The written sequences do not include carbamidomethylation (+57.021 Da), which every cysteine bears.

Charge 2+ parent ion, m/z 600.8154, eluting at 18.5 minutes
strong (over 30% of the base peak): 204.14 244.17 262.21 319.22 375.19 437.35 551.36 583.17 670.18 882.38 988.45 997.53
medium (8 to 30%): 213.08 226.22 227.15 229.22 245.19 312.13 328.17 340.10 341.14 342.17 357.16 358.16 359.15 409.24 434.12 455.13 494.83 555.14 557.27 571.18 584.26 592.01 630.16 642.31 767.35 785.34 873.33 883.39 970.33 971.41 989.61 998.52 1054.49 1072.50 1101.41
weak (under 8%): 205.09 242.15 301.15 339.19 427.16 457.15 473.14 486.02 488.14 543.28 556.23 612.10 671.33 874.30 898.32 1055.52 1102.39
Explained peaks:
204.14: y2
213.08: b2
301.15: y3-H2O
319.22: y3
328.17: b3
434.12: y4
437.35: y8^2
494.83: y9^2
543.28: a5
551.36: y10^2
571.18: b5
592.01: precursor-H2O^2
612.10: y6-H2O
630.16: y6
767.35: b7
873.33: y8
874.30: y8 M+1
882.38: b8
883.39: b8 M+1
970.33: y9-H2O
971.41: y9-NH3
988.45: y9
989.61: y9 M+1
997.53: b9
998.52: b9 M+1
1054.49: b10
1055.52: b10 M+1
1101.41: y10
1102.39: y10 M+1
Proposed sequence: VLDSRPVDDGK, probability 99%
Modifications: none
Elemental formula: C50H85N15O19
Calculated mass: 1199.6146 Da
Precursor mass error: +1.4 ppm
Intensity explained: 56%

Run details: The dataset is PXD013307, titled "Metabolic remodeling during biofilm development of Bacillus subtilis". Sample organism: Bacillus subtilis subsp. subtilis NCIB 3610 = ATCC 6051 = DSM 10. Conditions of this sample: strain: NCIB 3610; material: pellicle biofilm cells; time: 32 h. Digestion: trypsin. Fragmented by HCD. Fragments were measured at unit resolution, so match them within 0.5 m/z.